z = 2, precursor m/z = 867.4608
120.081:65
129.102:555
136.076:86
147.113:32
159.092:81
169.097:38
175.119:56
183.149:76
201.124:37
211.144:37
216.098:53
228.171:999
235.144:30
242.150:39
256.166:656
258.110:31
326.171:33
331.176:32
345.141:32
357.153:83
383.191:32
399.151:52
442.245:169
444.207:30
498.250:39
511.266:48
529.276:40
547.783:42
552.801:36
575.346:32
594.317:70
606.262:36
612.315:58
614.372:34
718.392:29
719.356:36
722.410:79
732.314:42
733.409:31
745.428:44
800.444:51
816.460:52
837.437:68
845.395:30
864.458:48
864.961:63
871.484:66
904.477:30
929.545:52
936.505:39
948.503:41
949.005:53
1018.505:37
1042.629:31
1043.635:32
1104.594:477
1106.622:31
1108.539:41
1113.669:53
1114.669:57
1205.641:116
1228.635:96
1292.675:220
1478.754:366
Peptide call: [Carbamidomethyl]-VVWSTPAVDFSDLLK 0.70
Observed mass: 1732.907 Da
Fragment assignments:
* 228.171 = a2
* 256.166 = b2
* 129.102 = a1
* 1104.594 = y10
* 1478.754 = y13
* 1292.675 = y12
* 442.245 = b3
* 1205.641 = y11
* 159.092 = imm. W
* 722.410 = y6
* 594.317 = y11-H2O++
* 837.437 = y7
* 120.081 = imm. F
* 612.315 = b5-H2O
* 511.266 = b4-H2O
* 529.276 = b4
* 936.505 = y8
* 169.097 = internal PA
* 552.801 = y10++
* 147.113 = y1
* 383.191 = internal PAVD
* 575.346 = y5

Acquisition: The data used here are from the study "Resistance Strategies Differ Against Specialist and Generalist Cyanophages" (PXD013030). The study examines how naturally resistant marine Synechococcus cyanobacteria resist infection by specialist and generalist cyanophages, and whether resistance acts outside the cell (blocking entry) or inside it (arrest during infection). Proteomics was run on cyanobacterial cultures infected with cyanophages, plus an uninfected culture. Experimental condition: organism: Synechococcus; treatment: cyanophage infection. Enzyme used for proteolysis: trypsin. Which instrument and fragmentation? Q Exactive and HCD.